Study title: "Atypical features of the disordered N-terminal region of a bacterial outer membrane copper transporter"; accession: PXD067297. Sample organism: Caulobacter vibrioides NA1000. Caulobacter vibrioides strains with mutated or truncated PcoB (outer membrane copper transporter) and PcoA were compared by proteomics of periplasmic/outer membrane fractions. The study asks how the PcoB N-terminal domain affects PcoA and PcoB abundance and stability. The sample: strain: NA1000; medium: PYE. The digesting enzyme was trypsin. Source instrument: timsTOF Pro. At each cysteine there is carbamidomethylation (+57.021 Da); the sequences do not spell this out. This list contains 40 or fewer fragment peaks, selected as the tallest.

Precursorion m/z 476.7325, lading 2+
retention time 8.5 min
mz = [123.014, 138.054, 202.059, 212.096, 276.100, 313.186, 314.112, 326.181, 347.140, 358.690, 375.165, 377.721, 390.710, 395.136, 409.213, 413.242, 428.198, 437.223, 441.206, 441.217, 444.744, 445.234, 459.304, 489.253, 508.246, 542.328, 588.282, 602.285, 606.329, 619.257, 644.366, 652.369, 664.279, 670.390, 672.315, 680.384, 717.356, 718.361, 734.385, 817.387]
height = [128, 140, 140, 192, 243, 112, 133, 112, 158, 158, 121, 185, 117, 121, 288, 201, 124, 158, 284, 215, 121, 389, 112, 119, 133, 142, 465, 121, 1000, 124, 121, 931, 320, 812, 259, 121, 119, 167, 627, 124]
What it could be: {"AM[Oxidation]QM[Oxidation]VAAAK": "98%"}
Precursor error: -1.4 ppm
Explained intensity: 39%
Bond coverage: 4 of 8
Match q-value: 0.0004
Measured neutral mass: 951.450 Da
Ions assigned: y6 at 606.329, y7 at 734.385, y8²⁺ at 441.217, b3 at 347.140, b6 at 664.279, y6-CH4SO at 542.328, y7-CH4SO at 670.390, y7-NH3 at 717.356, y8-CH4SO²⁺ at 409.213, internal VAAA at 313.186